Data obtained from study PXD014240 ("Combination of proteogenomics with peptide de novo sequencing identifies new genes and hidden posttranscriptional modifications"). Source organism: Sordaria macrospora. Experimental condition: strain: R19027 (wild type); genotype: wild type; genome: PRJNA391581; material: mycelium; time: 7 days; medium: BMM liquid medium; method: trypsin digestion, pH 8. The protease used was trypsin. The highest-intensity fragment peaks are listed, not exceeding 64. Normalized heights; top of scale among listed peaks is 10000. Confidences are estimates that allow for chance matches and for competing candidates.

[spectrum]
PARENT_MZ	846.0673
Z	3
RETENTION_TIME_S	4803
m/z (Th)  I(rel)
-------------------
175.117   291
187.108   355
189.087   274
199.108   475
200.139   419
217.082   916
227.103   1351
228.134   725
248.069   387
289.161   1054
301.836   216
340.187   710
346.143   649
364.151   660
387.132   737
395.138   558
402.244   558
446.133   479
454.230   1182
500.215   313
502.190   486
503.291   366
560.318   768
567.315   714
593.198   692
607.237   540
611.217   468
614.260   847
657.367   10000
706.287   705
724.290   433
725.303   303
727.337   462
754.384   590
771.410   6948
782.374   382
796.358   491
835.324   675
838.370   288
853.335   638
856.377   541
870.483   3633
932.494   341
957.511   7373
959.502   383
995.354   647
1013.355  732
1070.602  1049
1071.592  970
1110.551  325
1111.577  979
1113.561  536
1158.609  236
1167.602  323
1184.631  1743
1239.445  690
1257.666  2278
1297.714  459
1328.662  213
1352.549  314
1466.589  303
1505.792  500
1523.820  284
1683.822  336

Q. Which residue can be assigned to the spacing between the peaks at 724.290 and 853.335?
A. Spacing 129.045 -> glutamate (E), residue mass 129.043.

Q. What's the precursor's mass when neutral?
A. Computed: 2535.180 Da. Method: (m/z − 1.00728) × 3.

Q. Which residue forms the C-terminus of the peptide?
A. Arginine, symbol R.

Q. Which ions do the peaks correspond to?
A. 175.117: y1 +R; 289.161: y3 +GG; 402.244: y4 +L; 503.291: y5 +T; 560.318: y6 +G; 657.367: y7 +P; 771.410: y8 +N; 870.483: y9 +V; 957.511: y10 +S; 1070.602: y11 +L; 1184.631: y12 +N; 1297.714: y13 +L; 1523.820: y15 +PE; 1683.822: y16 +C[Carbamidomethyl]; 217.082: b2 +SE; 611.217: b5 +SC[Carbamidomethyl]F; 724.290: b6 +L; 853.335: b7 +E; 1013.355: b8 +C[Carbamidomethyl]; 1239.445: b10 +PE; 1352.549: b11 +L; 1466.589: b12 +N; 754.384: y8-NH3; 1167.602: y12-NH3; 1505.792: y15-H2O; 446.133: b4-H2O; 593.198: b5-H2O; 706.287: b6-H2O; 835.324: b7-H2O; 995.354: b8-H2O; 189.087: a2; 187.108: internal SV; 199.108: internal PE-CO; 200.139: internal LN-CO; 227.103: internal PE; 228.134: internal LN; 248.069: internal SC[Carbamidomethyl]; 340.187: internal PEL; 387.132: internal EC[Carbamidomethyl]P; 395.138: internal SC[Carbamidomethyl]F; 454.230: internal PELN; 500.215: internal LEC[Carbamidomethyl]P; 567.315: internal PELNL

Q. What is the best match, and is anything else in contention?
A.
1. SESC[Carbamidomethyl]FLEC[Carbamidomethyl]PELNLSVNPGTLGGR (very strong)